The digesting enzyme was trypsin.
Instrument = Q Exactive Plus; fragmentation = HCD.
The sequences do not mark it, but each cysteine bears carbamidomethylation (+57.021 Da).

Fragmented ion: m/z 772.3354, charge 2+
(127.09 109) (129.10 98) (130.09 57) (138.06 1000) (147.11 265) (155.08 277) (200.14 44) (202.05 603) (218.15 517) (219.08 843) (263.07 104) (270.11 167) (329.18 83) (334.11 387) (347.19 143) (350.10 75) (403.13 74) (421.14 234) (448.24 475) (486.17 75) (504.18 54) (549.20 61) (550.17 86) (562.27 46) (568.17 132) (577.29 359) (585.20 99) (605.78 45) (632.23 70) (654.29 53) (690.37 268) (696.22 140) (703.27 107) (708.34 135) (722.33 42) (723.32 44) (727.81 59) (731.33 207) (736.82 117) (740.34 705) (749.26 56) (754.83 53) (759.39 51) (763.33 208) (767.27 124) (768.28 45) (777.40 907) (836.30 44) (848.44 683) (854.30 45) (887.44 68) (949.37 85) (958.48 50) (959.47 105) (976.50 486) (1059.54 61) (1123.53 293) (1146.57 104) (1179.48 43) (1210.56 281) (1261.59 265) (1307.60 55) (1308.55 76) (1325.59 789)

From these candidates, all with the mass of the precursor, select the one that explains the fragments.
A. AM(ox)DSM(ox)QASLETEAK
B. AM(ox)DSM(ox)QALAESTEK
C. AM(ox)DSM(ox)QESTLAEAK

A (AM(ox)DSM(ox)QASLETEAK). Matches among the b and y ions: 21 for A, 16 for B and 16 for C.

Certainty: 99%
Labelled peaks: 129.10 (y(1)-H2O); 130.09 (y(1)-NH3); 147.11 (y(1)); 155.08 (b(2)-CH4SO); 200.14 (y(2)-H2O); 218.15 (y(2)); 219.08 (b(2)); 263.07 (internal-M(ox)D); 270.11 (b(3)-CH4SO); 329.18 (y(3)-H2O); 334.11 (b(3)); 347.19 (y(3)); 350.10 (internal-M(ox)DS); 403.13 (b(4)-H2O); 421.14 (b(4)); 448.24 (y(4)); 504.18 (b(5)-CH4SO); 550.17 (b(5)-H2O); 562.27 (y(10)^2); 568.17 (b(5)); 577.29 (y(5)); 605.78 (y(11)^2); 632.23 (b(6)-CH4SO); 654.29 (y(12)-H2O^2); 690.37 (y(6)); 703.27 (b(7)-CH4SO); 727.81 (y(13)-H2O^2); 736.82 (y(13)^2); 740.34 (precursor-CH4SO^2); 749.26 (b(7)-H2O); 759.39 (y(7)-H2O); 763.33 (precursor-H2O^2); 767.27 (b(7)); 777.40 (y(7)); 848.44 (y(8)); 854.30 (b(8)); 949.37 (b(9)-H2O); 958.48 (y(9)-H2O); 959.47 (y(9)-NH3); 976.50 (y(9)); 1059.54 (y(10)-CH4SO); 1123.53 (y(10)); 1179.48 (b(11)-H2O); 1210.56 (y(11)); 1261.59 (y(12)-CH4SO); 1308.55 (y(12)-NH3); 1325.59 (y(12))